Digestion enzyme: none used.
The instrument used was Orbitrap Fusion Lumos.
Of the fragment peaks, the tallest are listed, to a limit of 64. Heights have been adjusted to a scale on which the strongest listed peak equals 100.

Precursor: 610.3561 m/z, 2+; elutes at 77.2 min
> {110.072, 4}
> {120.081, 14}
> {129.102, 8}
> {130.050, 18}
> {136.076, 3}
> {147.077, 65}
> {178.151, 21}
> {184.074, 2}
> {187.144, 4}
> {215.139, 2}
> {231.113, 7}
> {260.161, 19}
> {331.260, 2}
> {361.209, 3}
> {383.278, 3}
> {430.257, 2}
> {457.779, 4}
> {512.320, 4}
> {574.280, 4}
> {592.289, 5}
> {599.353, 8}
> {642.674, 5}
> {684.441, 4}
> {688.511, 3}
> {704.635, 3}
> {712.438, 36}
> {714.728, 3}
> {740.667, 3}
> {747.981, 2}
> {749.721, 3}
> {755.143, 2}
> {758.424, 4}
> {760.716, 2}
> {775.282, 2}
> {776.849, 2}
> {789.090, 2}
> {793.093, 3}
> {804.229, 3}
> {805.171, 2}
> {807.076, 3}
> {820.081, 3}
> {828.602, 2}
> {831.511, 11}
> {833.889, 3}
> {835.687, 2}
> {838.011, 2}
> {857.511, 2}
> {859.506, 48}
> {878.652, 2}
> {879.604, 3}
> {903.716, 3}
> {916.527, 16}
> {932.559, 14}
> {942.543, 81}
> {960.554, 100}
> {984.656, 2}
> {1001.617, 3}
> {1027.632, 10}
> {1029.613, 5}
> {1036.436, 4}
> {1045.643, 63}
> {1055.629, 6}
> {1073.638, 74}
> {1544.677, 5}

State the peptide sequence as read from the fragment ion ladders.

Precursor at m/z 610.3561 and 2+, hence neutral mass 1218.698 Da.

From the C-terminus, the y series, with water plus one proton (19.018) as its origin:
y1 147.077: +128.059 = Q
y2 260.161: +113.084 = L/I
y3 361.209: +101.048 = T
Subtracting the last y ion from MH+: 858.50 = a gap of unknown composition

Here is the b series, read from the N-terminus and starting from a proton (1.007):
b ion 383.278: +382.271 = a gap of unknown composition
b ion 512.320: +129.042 = E
b ion 599.353: +87.033 = S
b ion 712.438: +113.085 = L/I
b ion 859.506: +147.068 = F
b ion 960.554: +101.048 = T
b ion 1073.638: +113.084 = L/I
Taking water and the last b ion from MH+ leaves 128.06 = Q

From these steps alone: <382.271>ESLFTLQ. I and L are not distinguished.

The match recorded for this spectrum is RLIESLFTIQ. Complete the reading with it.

Gap 382.271 -> RLI (382.269)
The whole peptide comes to 1218.697 Da, against 1218.698 measured.

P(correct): 99%
Peak annotations: 147.077 (y1), 260.161 (y2), 361.209 (y3), 383.278 (b3), 512.320 (b4), 599.353 (b5), 712.438 (b6), 859.506 (b7), 430.257 (b7++), 960.554 (b8), 1073.638 (b9), 130.050 (y1-NH3), 942.543 (b8-H2O), 1055.629 (b9-H2O), 684.441 (a6), 831.511 (a7), 932.559 (a8), 1045.643 (a9), 187.144 (internal TI-CO), 215.139 (internal TI), 120.081 (immonium F)